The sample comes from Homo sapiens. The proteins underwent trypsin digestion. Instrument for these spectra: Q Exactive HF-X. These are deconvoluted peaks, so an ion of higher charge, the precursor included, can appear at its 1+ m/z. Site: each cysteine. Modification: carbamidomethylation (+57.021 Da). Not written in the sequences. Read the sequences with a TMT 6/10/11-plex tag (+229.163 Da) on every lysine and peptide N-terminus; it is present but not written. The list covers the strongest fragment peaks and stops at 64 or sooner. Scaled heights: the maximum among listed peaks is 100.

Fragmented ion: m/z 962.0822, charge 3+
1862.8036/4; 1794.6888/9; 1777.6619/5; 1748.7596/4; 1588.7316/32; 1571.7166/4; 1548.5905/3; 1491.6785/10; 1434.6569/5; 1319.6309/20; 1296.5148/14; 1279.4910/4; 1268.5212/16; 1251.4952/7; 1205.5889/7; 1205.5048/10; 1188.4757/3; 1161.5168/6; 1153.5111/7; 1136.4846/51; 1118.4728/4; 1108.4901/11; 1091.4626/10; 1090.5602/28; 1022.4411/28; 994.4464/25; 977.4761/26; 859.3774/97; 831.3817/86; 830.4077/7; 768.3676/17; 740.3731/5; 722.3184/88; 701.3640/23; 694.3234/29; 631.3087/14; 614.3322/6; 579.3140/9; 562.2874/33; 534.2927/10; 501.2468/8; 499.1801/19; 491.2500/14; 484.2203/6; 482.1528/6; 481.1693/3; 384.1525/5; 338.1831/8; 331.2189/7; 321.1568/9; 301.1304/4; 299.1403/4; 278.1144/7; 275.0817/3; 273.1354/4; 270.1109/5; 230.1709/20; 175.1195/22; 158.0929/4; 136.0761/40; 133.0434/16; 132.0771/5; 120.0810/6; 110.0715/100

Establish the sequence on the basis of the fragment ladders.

Since the precursor at m/z 962.0822 has charge 3+, its neutral mass is 2883.225 Da.

Stepping through the y ions from the C-terminus, beginning from water plus a proton (19.018):
y1 175.1195: +156.1017 = R
y2 338.1831: +163.0636 = Y
y3 501.2468: +163.0637 = Y
y4 614.3322: +113.0854 = L/I
y5 701.3640: +87.0318 = S
y6 830.4077: +129.0437 = E
y7 977.4761: +147.0684 = F
y8 1090.5602: +113.0841 = L/I
y9 1205.5889: +115.0287 = D
y10 1319.6309: +114.0420 = N
y11 1434.6569: +115.0260 = D
y12 1491.6785: +57.0216 = G
y13 1588.7316: +97.0531 = P
y14 1748.7596: +160.0280 = C(+57.02)
y15 1862.8036: +114.0440 = N
Subtract the last y ion from the whole peptide (MH+): 1021.43 = an unassigned stretch

The b ions, taken from the N-terminus, build up from a proton (1.007):
b1 331.2189: +330.2116 = T with the terminal +229.16
b2 491.2500: +160.0311 = C(+57.02)
b3 562.2874: +71.0374 = A
b4 722.3184: +160.0310 = C(+57.02)
b5 859.3774: +137.0590 = H
b6 1022.4411: +163.0637 = Y
b7 1136.4846: +114.0435 = N
b8 1296.5148: +160.0302 = C(+57.02)
b? 1794.6888: +498.1740 = an unassigned stretch

The peptide that matches is TCACHYNCPGDNDIFESLYYR, with a calculated mass of 2883.225 Da. These steps cannot tell L from I.

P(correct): 99%
Peak identities: [(110.0715, "imm(H)"), (120.0810, "imm(F)"), (133.0434, "imm(C(cam))"), (136.0761, "imm(Y)"), (158.0929, "y1-NH3"), (175.1195, "y1"), (230.1709, "tag ion"), (270.1109, "PGD internal"), (273.1354, "HY-CO internal"), (275.0817, "NC internal"), (278.1144, "YN internal"), (301.1304, "HY internal"), (321.1568, "y2-NH3"), (331.2189, "b1"), (338.1831, "y2"), (384.1525, "PGDN internal"), (484.2203, "y3-NH3"), (491.2500, "b2"), (499.1801, "PGDND internal"), (501.2468, "y3"), (534.2927, "a3"), (562.2874, "b3"), (614.3322, "y4"), (694.3234, "a4"), (701.3640, "y5"), (722.3184, "b4"), (830.4077, "y6"), (831.3817, "a5"), (859.3774, "b5"), (977.4761, "y7"), (994.4464, "a6"), (1022.4411, "b6"), (1090.5602, "y8"), (1108.4901, "a7"), (1118.4728, "b7-H2O"), (1136.4846, "b7"), (1205.5889, "y9"), (1268.5212, "y20-H2O++"), (1279.4910, "b8-NH3"), (1296.5148, "b8"), (1319.6309, "y10"), (1434.6569, "y11"), (1491.6785, "y12"), (1548.5905, "b11-NH3"), (1571.7166, "y13-NH3"), (1588.7316, "y13"), (1748.7596, "y14"), (1777.6619, "b13-NH3"), (1794.6888, "b13"), (1862.8036, "y15")]